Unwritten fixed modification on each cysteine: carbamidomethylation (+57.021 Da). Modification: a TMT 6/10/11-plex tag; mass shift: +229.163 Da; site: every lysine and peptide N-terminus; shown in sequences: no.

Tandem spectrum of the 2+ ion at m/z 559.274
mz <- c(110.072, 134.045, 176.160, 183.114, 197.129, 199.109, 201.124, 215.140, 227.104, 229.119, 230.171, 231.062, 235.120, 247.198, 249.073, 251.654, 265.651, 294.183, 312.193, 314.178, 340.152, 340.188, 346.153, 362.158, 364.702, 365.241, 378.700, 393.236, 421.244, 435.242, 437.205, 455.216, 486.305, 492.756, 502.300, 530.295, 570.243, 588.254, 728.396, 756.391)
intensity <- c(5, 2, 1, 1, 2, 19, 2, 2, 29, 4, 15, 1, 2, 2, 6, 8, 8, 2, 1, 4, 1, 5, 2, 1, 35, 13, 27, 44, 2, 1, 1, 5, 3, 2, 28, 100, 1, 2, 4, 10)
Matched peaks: 134.045 [y1] | 249.073 [y2] | 362.158 [y3] | 588.254 [y5] | 393.236 [b1] | 530.295 [b2] | 756.391 [b4] | 378.700 [b4++] | 435.242 [b5++] | 492.756 [b6++] | 231.062 [y2-H2O] | 570.243 [y5-H2O] | 365.241 [a1] | 502.300 [a2] | 728.396 [a4] | 199.109 [int. PE-CO] | 201.124 [int. ID-CO] | 227.104 [int. PE] | 229.119 [int. ID] | 235.120 [int. HP] | 340.188 [int. PEI] | 455.216 [int. PEID] | 110.072 [imm H] | 230.171 [whole tag]
Putative IDs:
#1 YHPEIDD [near certain]
PTMs: only the fixed ones
Elemental formula: C47[13C]4H73N10[15N]O17
Matched intensity: 82%
Cleavages seen: 5 of 6
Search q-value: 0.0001
Precursor neutral mass: 1116.533 Da
Stretches of unproven order: P3-E4

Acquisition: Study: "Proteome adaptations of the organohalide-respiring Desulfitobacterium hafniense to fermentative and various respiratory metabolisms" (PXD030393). The sample analysed here came from Desulfitobacterium hafniense DCB-2. Sample conditions: strain: DCB-2; material: cells; extract: OFF-Gel peptide fraction; fraction: 01. Proteins were digested with trypsin. Fragmentation by HCD; spectra measured on Orbitrap Fusion Lumos.